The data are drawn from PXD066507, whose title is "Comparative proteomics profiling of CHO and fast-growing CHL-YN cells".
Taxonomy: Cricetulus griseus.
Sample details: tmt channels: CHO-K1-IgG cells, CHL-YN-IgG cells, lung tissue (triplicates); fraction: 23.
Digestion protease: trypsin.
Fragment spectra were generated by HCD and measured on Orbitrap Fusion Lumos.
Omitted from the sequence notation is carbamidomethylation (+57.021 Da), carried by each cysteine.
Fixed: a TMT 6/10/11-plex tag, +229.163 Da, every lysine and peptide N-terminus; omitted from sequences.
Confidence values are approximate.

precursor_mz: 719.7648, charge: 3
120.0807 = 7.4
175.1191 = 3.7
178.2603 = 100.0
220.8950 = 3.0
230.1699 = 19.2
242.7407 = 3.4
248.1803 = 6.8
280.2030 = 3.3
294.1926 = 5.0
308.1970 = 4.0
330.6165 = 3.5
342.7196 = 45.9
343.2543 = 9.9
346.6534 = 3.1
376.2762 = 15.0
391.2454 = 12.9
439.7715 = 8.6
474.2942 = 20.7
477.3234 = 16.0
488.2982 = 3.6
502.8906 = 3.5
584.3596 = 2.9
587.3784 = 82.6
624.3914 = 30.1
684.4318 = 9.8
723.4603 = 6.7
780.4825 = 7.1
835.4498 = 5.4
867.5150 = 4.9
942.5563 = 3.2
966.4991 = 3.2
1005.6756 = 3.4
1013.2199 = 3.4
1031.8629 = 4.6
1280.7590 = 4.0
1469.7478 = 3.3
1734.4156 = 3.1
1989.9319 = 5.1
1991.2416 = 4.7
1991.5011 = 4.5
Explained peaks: imm F 120.0807, whole tag 230.1699, int(LPP) 308.1970, b(1) 343.2543, y(1) 376.2762, b(2) 474.2942, y(2) 477.3234, b(3) 587.3784, y(3) 624.3914, b(4) 684.4318, y(4) 723.4603, y(5) 780.4825, y(6) 867.5150
Match: LMLPPPPLTTSGVFTK
Probability correct: 99%
PTMs: only the fixed ones
Elemental formula: C96[13C]8H171N19[15N]2O25S
Theoretical neutral mass: 2156.2685 Da
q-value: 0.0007
Order taken from the database: P5-T10